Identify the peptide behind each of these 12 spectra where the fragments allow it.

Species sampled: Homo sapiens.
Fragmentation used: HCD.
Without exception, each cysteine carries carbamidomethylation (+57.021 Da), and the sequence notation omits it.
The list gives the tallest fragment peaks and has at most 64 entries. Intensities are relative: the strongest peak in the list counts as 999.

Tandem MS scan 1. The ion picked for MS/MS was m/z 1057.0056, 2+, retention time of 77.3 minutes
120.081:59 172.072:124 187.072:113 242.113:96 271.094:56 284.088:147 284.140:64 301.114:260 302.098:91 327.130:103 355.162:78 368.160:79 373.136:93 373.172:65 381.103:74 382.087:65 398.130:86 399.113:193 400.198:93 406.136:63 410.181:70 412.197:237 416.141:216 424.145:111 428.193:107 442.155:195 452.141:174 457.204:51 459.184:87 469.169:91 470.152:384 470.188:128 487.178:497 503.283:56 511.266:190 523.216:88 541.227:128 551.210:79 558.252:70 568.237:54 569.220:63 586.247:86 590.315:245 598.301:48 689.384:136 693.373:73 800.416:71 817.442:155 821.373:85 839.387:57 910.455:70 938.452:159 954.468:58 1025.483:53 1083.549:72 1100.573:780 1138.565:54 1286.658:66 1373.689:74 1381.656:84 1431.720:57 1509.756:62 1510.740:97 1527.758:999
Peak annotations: 503.283 is y4, 590.315 is y5, 689.384 is y6, 817.442 is y7, 1100.573 is y9, 1286.658 is y10, 1373.689 is y11, 1527.758 is y13, 172.072 is b2, 301.114 is b3, 416.141 is b4, 487.178 is b5, 586.247 is b6, 373.172 is y3-17, 800.416 is y7-17, 1083.549 is y9-17, 1509.756 is y13-18, 1510.740 is y13-17, 284.088 is b3-17, 398.130 is b4-18, 399.113 is b4-17, 469.169 is b5-18, 470.152 is b5-17, 568.237 is b6-18, 569.220 is b6-17, 459.184 is a5, 558.252 is a6, 187.072 is int(GE), 242.113 is int(PGS), 284.140 is int(WP), 302.098 is int(GED), 373.136 is int(GEDA), 412.197 is int(PWQ), 428.193 is int(PGSW), 511.266 is int(PWQV), 598.301 is int(PWQVS)
Best match: NGEDAVPGSWPWQVSLQDK - near certain
PTMs: none | Order not fixed by the main ion series: N1-G2, P7-G8, P11-W12, L16-K19

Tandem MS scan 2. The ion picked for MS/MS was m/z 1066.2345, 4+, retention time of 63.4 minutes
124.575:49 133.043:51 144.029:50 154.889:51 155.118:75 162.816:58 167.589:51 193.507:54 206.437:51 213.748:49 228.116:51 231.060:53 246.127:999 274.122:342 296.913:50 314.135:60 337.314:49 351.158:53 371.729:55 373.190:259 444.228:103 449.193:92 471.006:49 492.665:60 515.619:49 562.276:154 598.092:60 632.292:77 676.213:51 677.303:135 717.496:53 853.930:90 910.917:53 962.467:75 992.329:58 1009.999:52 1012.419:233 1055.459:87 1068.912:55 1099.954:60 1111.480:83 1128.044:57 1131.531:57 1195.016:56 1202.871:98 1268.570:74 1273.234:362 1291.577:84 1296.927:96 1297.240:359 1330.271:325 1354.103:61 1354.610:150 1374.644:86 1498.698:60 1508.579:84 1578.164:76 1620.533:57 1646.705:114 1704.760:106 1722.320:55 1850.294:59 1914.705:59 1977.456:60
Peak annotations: 449.193 is y4, 562.276 is y5, 677.303 is y6, 1012.419 is y9, 1111.480 is y10, 1578.164 is y27^2, 1646.705 is y28^2, 1273.234 is y33^3, 1296.927 is y34^3, 274.122 is b2, 373.190 is b3, 444.228 is b4, 1354.103 is b23^2, 133.043 is a1, 246.127 is a2, 231.060 is int(DD), 314.135 is int(PDT), 1354.610 is b23^2 iso1
Best match: CIVAPDTVIHCEGEPIKREDEEESLNEVGYDDIGGCR at M+1 - very likely
PTMs: only the fixed ones | Protein match: Transitional endoplasmic reticulum ATPase (VCP, P55072) | Order not fixed by the main ion series: C1-I2, P5-I9, C11-E23, S24-E27, G29-D31, G34-R37

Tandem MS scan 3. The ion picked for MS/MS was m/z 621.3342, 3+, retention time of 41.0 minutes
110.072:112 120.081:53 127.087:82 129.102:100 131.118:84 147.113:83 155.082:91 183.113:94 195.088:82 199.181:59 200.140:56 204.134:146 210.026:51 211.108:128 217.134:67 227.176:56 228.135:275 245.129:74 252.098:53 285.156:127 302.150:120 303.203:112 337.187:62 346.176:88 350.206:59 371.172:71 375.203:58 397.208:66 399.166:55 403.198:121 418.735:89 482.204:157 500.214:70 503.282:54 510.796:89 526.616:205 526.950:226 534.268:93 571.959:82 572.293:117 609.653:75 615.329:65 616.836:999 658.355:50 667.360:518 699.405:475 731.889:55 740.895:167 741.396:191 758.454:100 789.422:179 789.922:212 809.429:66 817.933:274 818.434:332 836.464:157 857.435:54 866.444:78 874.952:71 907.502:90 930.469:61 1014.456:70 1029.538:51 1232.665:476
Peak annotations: 147.113 is y1, 204.134 is y2, 303.203 is y3, 503.282 is y5, 699.405 is y7, 350.206 is y7^2, 836.464 is y8, 418.735 is y8^2, 907.502 is y9, 510.796 is y10^2, 1232.665 is y12, 616.836 is y12^2, 667.360 is y13^2, 740.895 is y14^2, 789.422 is y15^2, 526.616 is y15^3, 817.933 is y16^2, 874.952 is y17^2, 228.135 is b2, 285.156 is b3, 129.102 is y1-18, 658.355 is y13-18^2, 731.889 is y14-18^2, 866.444 is y17-17^2, 211.108 is b2-17, 200.140 is a2, 615.329 is p-18^3, 127.087 is int(GP-28), 155.082 is int(GP), 217.134 is int(PF-28), 245.129 is int(PF), 302.150 is int(GPF), 346.176 is int(PFT), 397.208 is int(PDLA), 403.198 is int(GPFT), 534.268 is int(PDLAH), 110.072 is Imm-H, 120.081 is Imm-F, 526.950 is y15^3 iso1, 741.396 is y14^2 iso1, 789.922 is y15^2 iso1, 818.434 is y16^2 iso1
Best match: INGPFTPDLAHPVAEVGK - near certain
PTMs: none | Protein match: Aconitate hydratase, mitochondrial (ACO2, Q99798) | Order not fixed by the main ion series: P7-D8, P12-V13, A14-E15

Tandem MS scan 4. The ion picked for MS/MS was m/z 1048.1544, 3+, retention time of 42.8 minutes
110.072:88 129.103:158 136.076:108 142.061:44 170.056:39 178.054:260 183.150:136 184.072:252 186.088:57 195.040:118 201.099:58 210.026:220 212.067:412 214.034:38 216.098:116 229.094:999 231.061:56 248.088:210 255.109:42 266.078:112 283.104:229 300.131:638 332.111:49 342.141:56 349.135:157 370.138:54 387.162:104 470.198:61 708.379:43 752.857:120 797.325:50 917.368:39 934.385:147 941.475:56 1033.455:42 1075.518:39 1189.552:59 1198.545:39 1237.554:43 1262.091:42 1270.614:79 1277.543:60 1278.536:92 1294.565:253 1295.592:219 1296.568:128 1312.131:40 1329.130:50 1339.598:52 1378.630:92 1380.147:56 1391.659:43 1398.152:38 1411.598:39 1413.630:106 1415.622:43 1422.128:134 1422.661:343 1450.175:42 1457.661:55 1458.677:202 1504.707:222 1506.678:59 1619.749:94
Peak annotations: 248.088 is y2, 349.135 is y3, 797.325 is y7, 934.385 is y8, 1033.455 is y9, 1237.554 is y11, 1294.565 is y12, 1504.707 is y14, 752.857 is y14^2, 1270.614 is y23^2, 1378.630 is y25^2, 1422.128 is y26^2, 1457.661 is y27^2, 229.094 is b2, 300.131 is b3, 387.162 is b4, 1411.598 is b13, 231.061 is y2-17, 332.111 is y3-17, 917.368 is y8-17, 1277.543 is y12-17, 1262.091 is y23-17^2, 1413.630 is y26-17^2, 212.067 is b2-17, 283.104 is b3-17, 370.138 is b4-17, 470.198 is b5-18, 1506.678 is b14-18, 1339.598 is b25-17^2, 201.099 is a2, 186.088 is int(NA), 216.098 is int(TN), 110.072 is Imm-H, 136.076 is Imm-Y, 1278.536 is y12-17 iso1
Best match: NNASTDYDLSDKSINPLGGFVHYGEVTND - very likely
PTMs: none | Protein match: Large ribosomal subunit protein uL3 (RPL3, P39023) | Order not fixed by the main ion series: T5-D6, Y7-S13, I14-N15, P16-L17, G19-F20, Y23-V26, N28-D29

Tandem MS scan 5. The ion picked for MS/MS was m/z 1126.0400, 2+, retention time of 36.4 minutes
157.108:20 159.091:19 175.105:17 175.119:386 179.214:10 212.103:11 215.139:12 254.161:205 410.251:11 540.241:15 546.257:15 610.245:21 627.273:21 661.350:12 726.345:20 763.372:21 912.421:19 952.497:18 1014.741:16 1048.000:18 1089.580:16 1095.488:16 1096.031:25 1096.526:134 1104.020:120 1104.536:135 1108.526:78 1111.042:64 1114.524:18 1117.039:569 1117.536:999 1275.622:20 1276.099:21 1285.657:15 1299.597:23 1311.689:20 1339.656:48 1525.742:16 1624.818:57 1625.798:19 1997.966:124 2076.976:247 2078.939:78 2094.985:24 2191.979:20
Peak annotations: 175.119 is y1, 540.241 is y4, 627.273 is y5, 726.345 is y6, 912.421 is y7, 1299.597 is y12, 2094.985 is y20, 1048.000 is y20^2, 254.161 is b2, 410.251 is b4, 952.497 is b9, 1525.742 is b15, 763.372 is b15^2, 1624.818 is b16, 2076.976 is b20, 157.108 is y1-18, 610.245 is y5-17, 1117.039 is p-18^2, 1117.536 is p-17^2, 159.091 is Imm-W
Best match: RPGVQTQGQATGSAWVSSYDR - very likely
PTMs: none | Protein match: Cornulin (CRNN, Q9UBG3) | Order not fixed by the main ion series: G3-V4, Q5-Q9, A10-A14, S18-D20

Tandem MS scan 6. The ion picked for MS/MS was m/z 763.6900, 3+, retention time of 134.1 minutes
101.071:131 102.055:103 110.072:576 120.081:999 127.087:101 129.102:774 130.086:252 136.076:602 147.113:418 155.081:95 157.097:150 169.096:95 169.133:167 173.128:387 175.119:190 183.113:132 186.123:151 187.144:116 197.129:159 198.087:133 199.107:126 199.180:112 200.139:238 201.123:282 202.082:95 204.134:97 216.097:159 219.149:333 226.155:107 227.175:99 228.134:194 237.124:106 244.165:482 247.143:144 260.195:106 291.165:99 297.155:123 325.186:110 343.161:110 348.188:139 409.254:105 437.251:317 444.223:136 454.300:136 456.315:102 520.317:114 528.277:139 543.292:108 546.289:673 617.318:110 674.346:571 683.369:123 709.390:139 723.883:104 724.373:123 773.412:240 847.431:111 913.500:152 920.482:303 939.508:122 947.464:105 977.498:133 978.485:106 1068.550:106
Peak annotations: 147.113 is y1, 204.134 is y2, 291.165 is y3, 348.188 is y4, 546.289 is y6, 617.318 is y7, 674.346 is y8, 773.412 is y9, 920.482 is y10, 247.143 is b2, 724.373 is b6, 129.102 is y1-18, 130.086 is y1-17, 186.123 is y2-18, 528.277 is y6-18, 444.223 is b4-18, 543.292 is b5-18, 219.149 is a2, 157.097 is int(VG), 169.096 is int(AP), 173.128 is int(TV-28), 183.113 is int(TV-18), 198.087 is int(NT-18), 199.107 is int(PT), 201.123 is int(TV), 202.082 is int(NS), 216.097 is int(NT), 228.134 is int(VGA), 325.186 is int(VGAP), 343.161 is int(PTGS), 120.081 is Imm-F, 136.076 is Imm-Y
Best match: VFNTVYNSDDN(deam)VFVGAPTGSGK - toss-up; VFNTVYN(deam)SDDNVFVGAPTGSGK - long shot
Positional isomers that this scan does not fully resolve.
Protein match: U5 small nuclear ribonucleoprotein 200 kDa helicase (SNRNP200, O75643)

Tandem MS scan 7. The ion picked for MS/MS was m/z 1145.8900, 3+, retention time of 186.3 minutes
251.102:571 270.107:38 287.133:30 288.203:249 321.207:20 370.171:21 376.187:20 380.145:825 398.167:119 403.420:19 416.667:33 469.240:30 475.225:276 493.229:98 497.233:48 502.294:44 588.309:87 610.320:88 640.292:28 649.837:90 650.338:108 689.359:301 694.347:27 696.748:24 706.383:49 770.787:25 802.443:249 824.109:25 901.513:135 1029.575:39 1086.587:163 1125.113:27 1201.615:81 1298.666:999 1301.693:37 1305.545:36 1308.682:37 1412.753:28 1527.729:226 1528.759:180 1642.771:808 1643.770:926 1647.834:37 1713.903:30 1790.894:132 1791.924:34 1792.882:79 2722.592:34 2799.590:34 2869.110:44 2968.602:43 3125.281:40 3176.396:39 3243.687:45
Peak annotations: 475.225 is y4, 588.309 is y5, 689.359 is y6, 802.443 is y7, 901.513 is y8, 1029.575 is y9, 1086.587 is y10, 1201.615 is y11, 1298.666 is y12, 649.837 is y12^2, 706.383 is y13^2, 1790.894 is y16, 287.133 is y2-17, 493.229 is b9-17^2, 270.107 is int(PDG), 380.145 is int(SYE), 398.167 is int(PDGQ), 497.233 is int(PDGQV), 610.320 is int(PDGQVI), 650.338 is y12^2 iso1
Best match: EQEM(ox)VRAAASSSPERSYELPDGQVITIGNER - very likely
PTMs: oxidation on M4 | Protein match: Beta-actin-like protein 2 (ACTBL2, Q562R1) | Order not fixed by the main ion series: E1-R15, S16-E18, G28-R31

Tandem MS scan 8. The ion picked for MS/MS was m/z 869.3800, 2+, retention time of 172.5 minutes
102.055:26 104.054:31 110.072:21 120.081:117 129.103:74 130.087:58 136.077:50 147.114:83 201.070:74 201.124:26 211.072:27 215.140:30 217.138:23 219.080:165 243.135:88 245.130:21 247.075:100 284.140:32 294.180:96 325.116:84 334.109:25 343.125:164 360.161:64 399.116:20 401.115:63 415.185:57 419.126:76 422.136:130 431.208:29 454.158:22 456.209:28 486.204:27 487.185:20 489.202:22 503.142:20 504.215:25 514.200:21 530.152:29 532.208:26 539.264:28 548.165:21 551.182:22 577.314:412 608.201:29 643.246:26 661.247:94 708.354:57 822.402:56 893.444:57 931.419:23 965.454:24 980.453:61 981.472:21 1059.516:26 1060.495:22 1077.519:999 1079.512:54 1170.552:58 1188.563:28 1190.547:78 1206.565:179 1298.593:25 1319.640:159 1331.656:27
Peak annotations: 147.114 is y1, 294.180 is y2, 577.314 is y4, 708.354 is y5, 822.402 is y6, 893.444 is y7, 980.453 is y8, 1077.519 is y9, 539.264 is y9^2, 1206.565 is y10, 1319.640 is y11, 419.126 is b4, 532.208 is b5, 661.247 is b6, 129.103 is y1-18, 130.087 is y1-17, 1059.516 is y9-18, 1060.495 is y9-17, 1188.563 is y10-18, 401.115 is b4-18, 514.200 is b5-18, 643.246 is b6-18, 504.215 is a5, 215.140 is int(LE-28), 217.138 is int(ML-28), 219.080 is int(N(deam)M-28), 243.135 is int(LE), 245.130 is int(ML), 247.075 is int(N(deam)M), 284.140 is int(PW), 360.161 is int(N(deam)ML), 431.208 is int(PWF), 489.202 is int(N(deam)MLE), 102.055 is Imm-E, 104.054 is Imm-M, 120.081 is Imm-F
Best match: GDN(deam)MLEPSANMPWFK - very likely
PTMs: deamidation on N3 | Order not fixed by the main ion series: G1-M4, P12-W13

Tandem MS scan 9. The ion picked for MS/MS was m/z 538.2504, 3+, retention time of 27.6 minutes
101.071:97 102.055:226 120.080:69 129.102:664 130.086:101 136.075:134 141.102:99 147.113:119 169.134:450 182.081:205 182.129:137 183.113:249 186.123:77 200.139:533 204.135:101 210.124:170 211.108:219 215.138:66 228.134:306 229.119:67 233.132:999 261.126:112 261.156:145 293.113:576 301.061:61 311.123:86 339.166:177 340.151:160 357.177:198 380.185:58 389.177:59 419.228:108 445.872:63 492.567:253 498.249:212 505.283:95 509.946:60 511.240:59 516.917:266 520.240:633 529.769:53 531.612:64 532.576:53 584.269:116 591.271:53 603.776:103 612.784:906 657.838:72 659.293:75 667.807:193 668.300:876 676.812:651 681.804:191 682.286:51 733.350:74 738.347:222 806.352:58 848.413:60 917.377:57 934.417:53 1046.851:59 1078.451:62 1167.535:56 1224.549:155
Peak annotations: 147.113 is y1, 204.135 is y2, 261.156 is y3, 419.228 is y5, 591.271 is y7, 848.413 is y9, 498.249 is y10^2, 1167.535 is y12, 584.269 is y12^2, 1224.549 is y13, 612.784 is y13^2, 733.350 is y15^2, 261.126 is b2, 676.812 is b13^2, 129.102 is y1-18, 130.086 is y1-17, 186.123 is y2-18, 603.776 is y13-18^2, 667.807 is y14-18^2, 668.300 is y14-17^2, 233.132 is a2, 516.917 is p-64^3, 532.576 is p-17^3, 101.071 is Imm-Q, 120.080 is Imm-F
Best match: M(ox)IQGGDFTRGDGTGGK - near certain
PTMs: oxidation on M1 | Protein match: Peptidyl-prolyl cis-trans isomerase B (PPIB, P23284) | Order not fixed by the main ion series: G5-D6, T8-R9, G10-D11, G12-T13

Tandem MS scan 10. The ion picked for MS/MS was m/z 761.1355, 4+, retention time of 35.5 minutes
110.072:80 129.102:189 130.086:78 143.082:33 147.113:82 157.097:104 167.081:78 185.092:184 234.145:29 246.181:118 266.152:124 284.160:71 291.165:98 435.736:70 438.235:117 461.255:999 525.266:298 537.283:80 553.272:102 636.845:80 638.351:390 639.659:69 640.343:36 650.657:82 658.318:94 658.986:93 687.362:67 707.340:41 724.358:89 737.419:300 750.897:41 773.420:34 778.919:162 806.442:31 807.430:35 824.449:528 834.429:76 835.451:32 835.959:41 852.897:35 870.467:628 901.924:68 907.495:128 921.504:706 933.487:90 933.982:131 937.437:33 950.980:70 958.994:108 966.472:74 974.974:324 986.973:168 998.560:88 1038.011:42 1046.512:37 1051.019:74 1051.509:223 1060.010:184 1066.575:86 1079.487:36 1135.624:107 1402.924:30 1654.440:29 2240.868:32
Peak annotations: 147.113 is y1, 234.145 is y2, 291.165 is y3, 438.235 is y4, 525.266 is y5, 638.351 is y6, 737.419 is y7, 824.449 is y8, 921.504 is y9, 461.255 is y9^2, 750.897 is b15^2, 707.340 is b20^3, 129.102 is y1-18, 130.086 is y1-17, 806.442 is y8-18, 807.430 is y8-17, 1051.509 is b20-18^2, 157.097 is int(PS-28), 167.081 is int(PS-18), 185.092 is int(PS), 266.152 is int(PSV-18), 284.160 is int(PSV)
Best match: AVARAGGIETIANEFSDRCTPSVISFGSK at M+1 - very likely
PTMs: only the fixed ones | Protein match: Heat shock protein 105 kDa (HSPH1, Q92598) | Order not fixed by the main ion series: A1-F15, S16-T20

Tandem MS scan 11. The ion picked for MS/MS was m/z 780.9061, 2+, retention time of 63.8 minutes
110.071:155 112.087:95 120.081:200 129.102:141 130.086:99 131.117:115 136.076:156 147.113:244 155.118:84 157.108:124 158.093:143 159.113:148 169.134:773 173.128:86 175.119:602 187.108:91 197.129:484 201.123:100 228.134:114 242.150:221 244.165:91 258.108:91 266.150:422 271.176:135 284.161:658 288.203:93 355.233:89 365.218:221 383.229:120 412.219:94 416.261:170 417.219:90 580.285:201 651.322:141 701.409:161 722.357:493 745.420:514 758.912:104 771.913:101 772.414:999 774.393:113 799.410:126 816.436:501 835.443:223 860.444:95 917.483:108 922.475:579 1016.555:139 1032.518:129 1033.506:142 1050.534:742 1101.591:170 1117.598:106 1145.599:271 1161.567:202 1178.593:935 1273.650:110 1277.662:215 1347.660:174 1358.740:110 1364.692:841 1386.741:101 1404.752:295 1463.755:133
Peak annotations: 175.119 is y1, 417.219 is y3, 580.285 is y4, 651.322 is y5, 722.357 is y6, 835.443 is y7, 922.475 is y8, 1050.534 is y9, 1178.593 is y10, 1277.662 is y11, 1364.692 is y12, 1463.755 is y13, 197.129 is b2, 284.161 is b3, 383.229 is b4, 157.108 is y1-18, 158.093 is y1-17, 1032.518 is y9-18, 1033.506 is y9-17, 1161.567 is y10-17, 1347.660 is y12-17, 266.150 is b3-18, 365.218 is b4-18, 169.134 is a2, 355.233 is a4, 771.913 is p-18^2, 159.113 is int(VS-28), 173.128 is int(SL-28), 187.108 is int(VS), 201.123 is int(SL), 228.134 is int(VQ), 112.087 is Imm-R-17, 136.076 is Imm-Y
Best match: PVSVQQSLAAYNQR - very likely
PTMs: none | Protein match: Programmed cell death 6-interacting protein (PDCD6IP, Q8WUM4) | Order not fixed by the main ion series: N12-Q13

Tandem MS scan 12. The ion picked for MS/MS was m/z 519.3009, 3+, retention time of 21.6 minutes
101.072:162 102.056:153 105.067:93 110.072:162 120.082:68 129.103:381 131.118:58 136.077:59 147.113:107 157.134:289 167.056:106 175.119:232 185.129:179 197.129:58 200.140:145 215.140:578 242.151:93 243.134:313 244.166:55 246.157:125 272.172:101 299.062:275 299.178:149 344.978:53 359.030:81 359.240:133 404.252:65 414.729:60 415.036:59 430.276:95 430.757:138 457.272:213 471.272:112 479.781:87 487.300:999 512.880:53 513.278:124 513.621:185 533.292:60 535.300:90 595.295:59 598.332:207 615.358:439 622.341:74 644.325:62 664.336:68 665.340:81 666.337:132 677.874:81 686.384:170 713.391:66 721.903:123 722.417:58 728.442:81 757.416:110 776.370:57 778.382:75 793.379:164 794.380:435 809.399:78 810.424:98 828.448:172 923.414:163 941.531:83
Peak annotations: 175.119 is y1, 246.157 is y2, 359.240 is y3, 430.276 is y4, 487.300 is y5, 615.358 is y6, 728.442 is y7, 622.341 is y11^2, 686.384 is y12^2, 721.903 is y13^2, 185.129 is b2, 828.448 is b7, 414.729 is b7^2, 941.531 is b8, 471.272 is b8^2, 535.300 is b9^2, 598.332 is y6-17, 677.874 is y12-17^2, 713.391 is y13-17^2, 157.134 is a2, 513.621 is p-17^3, 200.140 is int(AK), 215.140 is int(EL-28), 242.151 is int(LQ), 243.134 is int(EL), 101.072 is Imm-Q, 102.056 is Imm-E
Best match: LAKKEEELQGALAR - near certain
PTMs: none | Protein match: Myosin-10 (MYH10, P35580) | Order not fixed by the main ion series: K4-E7